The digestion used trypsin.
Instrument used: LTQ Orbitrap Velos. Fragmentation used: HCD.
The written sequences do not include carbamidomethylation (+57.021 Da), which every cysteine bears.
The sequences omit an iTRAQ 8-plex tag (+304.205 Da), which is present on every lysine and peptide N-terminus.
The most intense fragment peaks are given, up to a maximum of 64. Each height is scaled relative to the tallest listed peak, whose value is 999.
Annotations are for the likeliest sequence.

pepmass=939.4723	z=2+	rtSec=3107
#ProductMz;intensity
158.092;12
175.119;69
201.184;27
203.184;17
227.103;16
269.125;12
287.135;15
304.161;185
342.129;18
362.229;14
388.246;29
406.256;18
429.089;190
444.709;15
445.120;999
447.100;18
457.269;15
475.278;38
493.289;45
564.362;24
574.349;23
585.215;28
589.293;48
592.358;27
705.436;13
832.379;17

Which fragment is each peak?
y1 at 175.119, y2 at 304.161, y5 at 589.293, y7 at 832.379, b1 at 406.256, b2 at 493.289, b3 at 592.358, b4 at 705.436, y1-NH3 at 158.092, y2-NH3 at 287.135, b2-H2O at 475.278, b3-H2O at 574.349, a3 at 564.362, int PED at 342.129, int PEDQD at 585.215

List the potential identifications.
TSVLPEDQDVADER
Reliability: 99%

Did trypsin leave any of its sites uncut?
None were missed.